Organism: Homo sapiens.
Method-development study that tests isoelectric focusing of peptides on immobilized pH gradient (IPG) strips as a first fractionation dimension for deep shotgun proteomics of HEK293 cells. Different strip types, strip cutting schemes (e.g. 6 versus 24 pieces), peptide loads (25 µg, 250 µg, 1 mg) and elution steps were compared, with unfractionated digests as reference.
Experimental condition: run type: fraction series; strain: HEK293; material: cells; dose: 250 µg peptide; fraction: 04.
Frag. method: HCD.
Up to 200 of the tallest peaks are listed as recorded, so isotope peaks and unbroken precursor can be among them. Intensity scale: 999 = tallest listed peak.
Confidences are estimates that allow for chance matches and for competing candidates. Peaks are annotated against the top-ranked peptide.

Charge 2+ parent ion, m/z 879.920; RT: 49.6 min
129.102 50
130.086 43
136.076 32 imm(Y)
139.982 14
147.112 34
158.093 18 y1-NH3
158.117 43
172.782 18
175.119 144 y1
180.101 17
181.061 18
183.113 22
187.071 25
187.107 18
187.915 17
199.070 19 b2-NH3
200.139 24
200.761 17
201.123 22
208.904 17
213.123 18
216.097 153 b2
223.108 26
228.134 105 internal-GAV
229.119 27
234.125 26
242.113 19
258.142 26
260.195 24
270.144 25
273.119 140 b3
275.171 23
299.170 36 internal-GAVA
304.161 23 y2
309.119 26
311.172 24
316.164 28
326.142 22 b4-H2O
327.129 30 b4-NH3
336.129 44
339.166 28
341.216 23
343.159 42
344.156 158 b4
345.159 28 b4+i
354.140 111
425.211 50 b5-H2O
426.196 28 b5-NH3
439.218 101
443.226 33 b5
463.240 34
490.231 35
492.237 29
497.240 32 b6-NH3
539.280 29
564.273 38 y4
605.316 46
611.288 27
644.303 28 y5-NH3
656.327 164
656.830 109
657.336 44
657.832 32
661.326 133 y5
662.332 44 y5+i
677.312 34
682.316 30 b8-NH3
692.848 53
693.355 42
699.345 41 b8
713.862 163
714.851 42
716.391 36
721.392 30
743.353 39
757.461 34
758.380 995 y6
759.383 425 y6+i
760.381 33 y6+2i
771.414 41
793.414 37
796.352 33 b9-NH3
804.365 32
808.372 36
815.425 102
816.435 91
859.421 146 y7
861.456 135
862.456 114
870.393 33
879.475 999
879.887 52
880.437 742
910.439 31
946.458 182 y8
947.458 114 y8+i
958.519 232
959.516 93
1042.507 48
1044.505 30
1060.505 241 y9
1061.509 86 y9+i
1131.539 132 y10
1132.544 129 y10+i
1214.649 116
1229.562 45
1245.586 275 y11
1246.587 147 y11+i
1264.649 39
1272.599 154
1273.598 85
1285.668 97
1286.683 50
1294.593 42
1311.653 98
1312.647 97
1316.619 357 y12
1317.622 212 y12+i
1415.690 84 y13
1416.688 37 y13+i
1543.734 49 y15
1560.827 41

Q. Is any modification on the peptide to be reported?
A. None to report.

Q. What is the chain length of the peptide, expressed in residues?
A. It has 17 residues.

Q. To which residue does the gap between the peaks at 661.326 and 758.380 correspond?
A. It works out to 97.054, which fits proline (P) (residue mass 97.053).

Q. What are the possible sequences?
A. SQGAVANANSTPPPYER
Estimated probability: 99%

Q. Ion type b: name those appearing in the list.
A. b2, b3, b4, b5 and b8.

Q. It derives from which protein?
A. RNA-binding protein 14 (RBM14, Q96PK6), residues 562 to 578.

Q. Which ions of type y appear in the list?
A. y1, y2, y4, y5, y6, y7, y8, y9, y10, y11, y12, y13 and y15.

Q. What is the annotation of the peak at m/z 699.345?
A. It is b8 at m/z 699.345: the first 8 residues (SQGAVANA), charge 1+.